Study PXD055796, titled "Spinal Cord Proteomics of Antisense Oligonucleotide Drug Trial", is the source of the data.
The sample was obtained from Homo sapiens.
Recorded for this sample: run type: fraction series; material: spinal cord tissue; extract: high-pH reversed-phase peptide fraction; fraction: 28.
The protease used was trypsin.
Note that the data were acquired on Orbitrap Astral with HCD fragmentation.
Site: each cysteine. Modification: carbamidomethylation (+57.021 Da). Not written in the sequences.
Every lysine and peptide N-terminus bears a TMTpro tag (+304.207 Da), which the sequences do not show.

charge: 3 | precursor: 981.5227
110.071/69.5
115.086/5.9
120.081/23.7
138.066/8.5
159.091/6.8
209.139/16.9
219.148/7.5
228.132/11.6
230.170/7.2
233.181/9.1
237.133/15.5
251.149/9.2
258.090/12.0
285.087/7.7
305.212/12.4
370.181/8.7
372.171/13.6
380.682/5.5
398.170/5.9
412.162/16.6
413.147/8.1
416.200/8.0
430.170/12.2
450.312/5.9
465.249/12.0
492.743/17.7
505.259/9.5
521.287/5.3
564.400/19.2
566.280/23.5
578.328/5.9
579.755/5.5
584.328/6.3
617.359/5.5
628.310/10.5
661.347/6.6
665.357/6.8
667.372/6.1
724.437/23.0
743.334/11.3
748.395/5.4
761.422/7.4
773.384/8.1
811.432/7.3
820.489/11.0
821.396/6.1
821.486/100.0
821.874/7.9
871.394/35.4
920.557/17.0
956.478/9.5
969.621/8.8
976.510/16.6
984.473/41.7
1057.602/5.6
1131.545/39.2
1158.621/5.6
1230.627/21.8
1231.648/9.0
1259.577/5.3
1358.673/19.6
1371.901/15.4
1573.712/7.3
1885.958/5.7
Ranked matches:
  CYDQLFVQWDLLHVPCLK 0.99
Mass error: -0.6 ppm
Precursor neutral mass: 2941.546 Da
Stretches of unproven order: W9-L12, L17-K18
Fragment ions:
* 564.400 = y2
* 724.437 = y3
* 821.486 = y4
* 920.557 = y5
* 1057.602 = y6
* 465.249 = b1
* 628.310 = b2
* 743.334 = b3
* 871.394 = b4
* 984.473 = b5
* 1131.545 = b6
* 1230.627 = b7
* 1358.673 = b8
* 1885.958 = b12
* 956.478 = a5
* 209.139 = int(HV-CO)
* 228.132 = int(VQ)
* 237.133 = int(HV)
* 251.149 = int(LH)
* 258.090 = int(PC)
* 430.170 = int(QWD)
* 110.071 = imm H
* 120.081 = imm F
* 159.091 = imm W
* 305.212 = cleaved tag